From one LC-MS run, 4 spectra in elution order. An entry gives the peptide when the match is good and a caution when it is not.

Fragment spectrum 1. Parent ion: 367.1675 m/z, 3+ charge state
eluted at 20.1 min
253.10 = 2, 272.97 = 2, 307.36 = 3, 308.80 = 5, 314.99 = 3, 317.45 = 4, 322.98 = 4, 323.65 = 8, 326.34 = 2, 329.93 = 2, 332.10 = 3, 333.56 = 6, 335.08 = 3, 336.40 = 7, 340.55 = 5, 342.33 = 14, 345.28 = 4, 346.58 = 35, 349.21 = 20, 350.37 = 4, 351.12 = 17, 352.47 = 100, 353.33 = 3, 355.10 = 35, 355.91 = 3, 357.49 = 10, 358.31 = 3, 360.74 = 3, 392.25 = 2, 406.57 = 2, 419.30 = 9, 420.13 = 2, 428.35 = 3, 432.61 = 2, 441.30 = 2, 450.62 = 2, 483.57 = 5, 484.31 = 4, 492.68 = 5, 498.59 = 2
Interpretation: no confident match

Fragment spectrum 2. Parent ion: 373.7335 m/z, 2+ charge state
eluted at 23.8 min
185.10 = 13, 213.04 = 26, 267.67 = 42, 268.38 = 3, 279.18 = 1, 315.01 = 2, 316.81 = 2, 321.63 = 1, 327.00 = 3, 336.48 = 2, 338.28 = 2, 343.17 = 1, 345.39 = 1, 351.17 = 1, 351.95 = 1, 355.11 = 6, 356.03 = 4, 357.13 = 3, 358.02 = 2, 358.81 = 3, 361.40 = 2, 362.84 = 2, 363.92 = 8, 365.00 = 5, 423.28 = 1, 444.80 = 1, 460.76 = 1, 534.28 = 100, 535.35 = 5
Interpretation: no peptide assigned

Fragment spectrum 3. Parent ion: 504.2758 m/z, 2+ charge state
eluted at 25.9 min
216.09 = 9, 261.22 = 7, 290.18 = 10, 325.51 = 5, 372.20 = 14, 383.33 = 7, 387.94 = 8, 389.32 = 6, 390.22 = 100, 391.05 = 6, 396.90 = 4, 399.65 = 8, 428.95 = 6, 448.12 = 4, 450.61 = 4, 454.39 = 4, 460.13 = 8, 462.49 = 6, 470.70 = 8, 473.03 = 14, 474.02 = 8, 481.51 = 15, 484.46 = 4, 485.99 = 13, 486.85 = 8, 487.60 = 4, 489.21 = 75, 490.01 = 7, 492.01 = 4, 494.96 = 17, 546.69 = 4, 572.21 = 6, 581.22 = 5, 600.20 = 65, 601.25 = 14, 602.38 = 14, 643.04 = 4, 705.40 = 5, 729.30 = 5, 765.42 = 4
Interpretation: ELYLVENK
Match confidence: very likely
Species: Trypanosoma brucei
Identified fragments:
216.09 = 9 unknown, 261.22 = 7 y2, 290.18 = 10 unknown, 325.51 = 5 unknown, 372.20 = 14 y3-H2O, 383.33 = 7 y6++, 387.94 = 8 unknown, 389.32 = 6 unknown, 390.22 = 100 y3, 391.05 = 6 y3 M+1, 396.90 = 4 unknown, 399.65 = 8 unknown, 428.95 = 6 unknown, 448.12 = 4 unknown, 450.61 = 4 unknown, 454.39 = 4 unknown, 460.13 = 8 unknown, 462.49 = 6 unknown, 470.70 = 8 unknown, 473.03 = 14 unknown, 474.02 = 8 unknown, 481.51 = 15 unknown, 484.46 = 4 unknown, 485.99 = 13 unknown, 486.85 = 8 unknown, 487.60 = 4 unknown, 489.21 = 75 y4, 490.01 = 7 y4 M+1, 492.01 = 4 unknown, 494.96 = 17 unknown, 546.69 = 4 unknown, 572.21 = 6 unknown, 581.22 = 5 unknown, 600.20 = 65 unknown, 601.25 = 14 unknown, 602.38 = 14 unknown, 643.04 = 4 unknown, 705.40 = 5 unknown, 729.30 = 5 b6-H2O, 765.42 = 4 y6

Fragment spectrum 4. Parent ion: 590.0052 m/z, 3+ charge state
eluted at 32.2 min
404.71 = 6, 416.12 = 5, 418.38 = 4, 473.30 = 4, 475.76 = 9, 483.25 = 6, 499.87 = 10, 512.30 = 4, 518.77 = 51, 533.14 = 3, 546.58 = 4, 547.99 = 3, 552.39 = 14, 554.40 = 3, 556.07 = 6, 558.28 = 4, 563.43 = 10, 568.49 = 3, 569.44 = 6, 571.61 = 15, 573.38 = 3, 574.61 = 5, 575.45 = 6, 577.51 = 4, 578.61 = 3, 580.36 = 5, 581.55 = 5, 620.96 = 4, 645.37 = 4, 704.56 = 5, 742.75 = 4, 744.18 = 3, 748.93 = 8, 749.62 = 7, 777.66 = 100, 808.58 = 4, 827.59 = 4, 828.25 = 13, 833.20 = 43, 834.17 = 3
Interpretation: LTGPC(cam)FQRPPLIAAVK
Match confidence: likely
Identified fragments:
404.71 = 6 unknown, 416.12 = 5 unknown, 418.38 = 4 unknown, 473.30 = 4 unknown, 475.76 = 9 unknown, 483.25 = 6 unknown, 499.87 = 10 y13+++, 512.30 = 4 unknown, 518.77 = 51 y14+++, 533.14 = 3 unknown, 546.58 = 4 unknown, 547.99 = 3 unknown, 552.39 = 14 y15+++, 554.40 = 3 unknown, 556.07 = 6 unknown, 558.28 = 4 unknown, 563.43 = 10 unknown, 568.49 = 3 unknown, 569.44 = 6 unknown, 571.61 = 15 unknown, 573.38 = 3 unknown, 574.61 = 5 unknown, 575.45 = 6 unknown, 577.51 = 4 unknown, 578.61 = 3 unknown, 580.36 = 5 unknown, 581.55 = 5 unknown, 620.96 = 4 unknown, 645.37 = 4 unknown, 704.56 = 5 unknown, 742.75 = 4 unknown, 744.18 = 3 unknown, 748.93 = 8 y13++, 749.62 = 7 unknown, 777.66 = 100 y14++, 808.58 = 4 y8, 827.59 = 4 unknown, 828.25 = 13 y15++, 833.20 = 43 unknown, 834.17 = 3 unknown

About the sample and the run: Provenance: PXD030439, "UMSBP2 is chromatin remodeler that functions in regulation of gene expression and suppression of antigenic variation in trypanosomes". The biological source of the sample is Trypanosoma brucei. Recorded for this sample: material: cell lysate; treatment: affinity pull-down with TbUMSBP2 bait; extract: high-salt eluate, SDS-PAGE gel band, tryptic digest. Cleaved with trypsin. Recorded with CID fragmentation (instrument: LTQ Orbitrap). Fragment tolerance: 0.5 m/z.